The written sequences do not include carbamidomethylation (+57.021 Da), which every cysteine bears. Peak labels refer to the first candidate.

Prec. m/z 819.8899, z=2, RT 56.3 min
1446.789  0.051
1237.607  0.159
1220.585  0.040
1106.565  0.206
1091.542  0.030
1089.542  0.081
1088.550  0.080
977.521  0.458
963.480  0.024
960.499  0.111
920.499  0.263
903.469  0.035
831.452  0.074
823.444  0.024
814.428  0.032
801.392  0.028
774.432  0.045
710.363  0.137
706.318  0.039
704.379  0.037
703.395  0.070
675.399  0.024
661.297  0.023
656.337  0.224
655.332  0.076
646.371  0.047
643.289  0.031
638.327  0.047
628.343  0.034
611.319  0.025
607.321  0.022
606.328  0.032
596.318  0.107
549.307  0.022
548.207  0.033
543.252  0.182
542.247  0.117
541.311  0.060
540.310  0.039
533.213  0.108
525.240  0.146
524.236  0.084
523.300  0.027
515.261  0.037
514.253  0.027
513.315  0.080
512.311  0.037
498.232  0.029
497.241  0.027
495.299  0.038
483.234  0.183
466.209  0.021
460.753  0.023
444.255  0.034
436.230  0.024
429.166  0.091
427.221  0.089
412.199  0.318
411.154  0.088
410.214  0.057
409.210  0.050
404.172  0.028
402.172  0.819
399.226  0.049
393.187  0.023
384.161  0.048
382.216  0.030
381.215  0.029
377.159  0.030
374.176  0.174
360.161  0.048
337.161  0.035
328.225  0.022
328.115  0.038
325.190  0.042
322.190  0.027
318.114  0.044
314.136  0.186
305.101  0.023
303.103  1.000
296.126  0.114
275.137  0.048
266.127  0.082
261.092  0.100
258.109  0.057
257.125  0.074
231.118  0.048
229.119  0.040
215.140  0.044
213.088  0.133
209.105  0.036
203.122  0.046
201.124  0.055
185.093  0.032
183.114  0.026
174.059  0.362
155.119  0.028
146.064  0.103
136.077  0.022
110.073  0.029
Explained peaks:
110.07: imm. H
146.06: a1
174.06: b1
201.12: int(EV-CO)
203.12: int(VM-CO)
209.11: int(AH)
229.12: int(EV)
231.12: int(VM)
257.13: y2-H2O
258.11: y2-NH3
261.09: int(ME)
266.13: int(HQ)
275.14: y2
303.10: b2
318.11: int(MEG)
322.19: int(LAH)
325.19: int(PLN)
337.16: int(AHQ)
360.16: int(EVM)
374.18: a3
384.16: b3-H2O
402.17: b3
412.20: y3
436.23: int(NLAH)
460.75: y8++
466.21: y4-NH3
483.23: y4
533.21: b4
596.32: y5
646.37: int(PLNLAH)
710.36: y6
823.44: y7
903.47: y8-NH3
920.50: y8
960.50: y9-NH3
977.52: y9
1088.55: y10-H2O
1089.54: y10-NH3
1106.57: y10
1220.59: y11-NH3
1237.61: y11
Best hit: [Acetyl]-MEVMEGPLNLAHQQ (0.99)
Chemical formula: C69H111N19O23S2 | Theoretical neutral mass: 1637.7542 Da | Intensity explained: 64% | Bond coverage: 12 of 13 | Organism: Homo sapiens | Measured neutral mass: 1637.765 Da | Residues the ladder does not order: none

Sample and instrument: This sample is of Homo sapiens origin. Which fragmentation method? HCD.